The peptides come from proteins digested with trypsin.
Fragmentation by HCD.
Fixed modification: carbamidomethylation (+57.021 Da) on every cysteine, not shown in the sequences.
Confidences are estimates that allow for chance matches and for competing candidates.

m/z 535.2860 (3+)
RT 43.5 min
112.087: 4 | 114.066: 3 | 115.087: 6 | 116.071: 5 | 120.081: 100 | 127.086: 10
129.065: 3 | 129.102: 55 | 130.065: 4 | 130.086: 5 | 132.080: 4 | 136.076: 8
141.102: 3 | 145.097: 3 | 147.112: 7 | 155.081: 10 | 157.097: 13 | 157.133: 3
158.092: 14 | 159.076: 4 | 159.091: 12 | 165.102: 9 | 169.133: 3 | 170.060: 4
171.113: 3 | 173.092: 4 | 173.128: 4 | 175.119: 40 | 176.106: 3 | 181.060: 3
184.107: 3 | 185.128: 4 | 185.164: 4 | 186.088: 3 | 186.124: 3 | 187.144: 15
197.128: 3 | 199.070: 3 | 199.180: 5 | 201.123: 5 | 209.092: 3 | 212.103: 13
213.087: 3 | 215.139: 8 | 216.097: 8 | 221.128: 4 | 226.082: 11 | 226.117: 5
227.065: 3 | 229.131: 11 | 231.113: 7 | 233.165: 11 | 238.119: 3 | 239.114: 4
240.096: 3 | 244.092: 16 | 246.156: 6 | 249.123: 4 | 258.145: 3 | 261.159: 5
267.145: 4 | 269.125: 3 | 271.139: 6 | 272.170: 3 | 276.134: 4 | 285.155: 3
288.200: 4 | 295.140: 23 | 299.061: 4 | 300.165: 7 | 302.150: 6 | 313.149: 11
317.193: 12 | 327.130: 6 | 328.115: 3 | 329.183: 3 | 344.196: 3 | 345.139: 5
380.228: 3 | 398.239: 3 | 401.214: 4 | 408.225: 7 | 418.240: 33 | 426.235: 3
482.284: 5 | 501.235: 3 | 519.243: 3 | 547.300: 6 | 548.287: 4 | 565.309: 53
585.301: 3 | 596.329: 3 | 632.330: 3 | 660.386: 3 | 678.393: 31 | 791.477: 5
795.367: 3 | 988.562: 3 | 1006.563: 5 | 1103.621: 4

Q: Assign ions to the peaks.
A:
ion	m/z
y1	175.119
y2	246.156
y3	317.193
y4	418.240
y5	565.309
y6	678.393
y7	791.477
y10	1006.563
y11	1103.621
b2	157.097
b3	271.139
b5	501.235
y1-NH3	158.092
y2-NH3	229.131
y3-NH3	300.165
y4-NH3	401.214
y5-H2O	547.300
y5-NH3	548.287
y6-H2O	660.386
y10-H2O	988.562
b9-H2O	795.367
a2	129.102
int(PG-CO)	127.086
int(TA-CO)	145.097
int(PG)	155.081
int(GT)	159.076
int(TA)	173.092
int(TI-CO)	187.144
int(TI-H2O)	197.128
int(PGG)	212.103
int(TI)	215.139
int(GGT)	216.097
int(FT-CO)	221.128
int(NE-H2O)	226.082
int(FT-H2O)	231.113
int(LF-CO)	233.165
int(NE)	244.092
int(FT)	249.123
int(LF)	261.159
int(TPGG)	313.149
int(NET-H2O)	327.130
int(GGTI)	329.183
int(NET)	345.139
int(PGGTI)	426.235
R-NH3 immonium	112.087
F immonium	120.081

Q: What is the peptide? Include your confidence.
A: GVNETPGGTILFTAAR
Confidence: 99%

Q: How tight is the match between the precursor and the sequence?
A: With a calculated m/z of 535.2861, the error comes to -0.2 ppm.

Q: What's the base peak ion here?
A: The signal at m/z 120.081 corresponds to F immonium, namely the immonium ion of phenylalanine.

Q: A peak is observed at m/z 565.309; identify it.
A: Peak at m/z 565.309, assigned y5: the last 5 residues (FTAAR), charge 1+.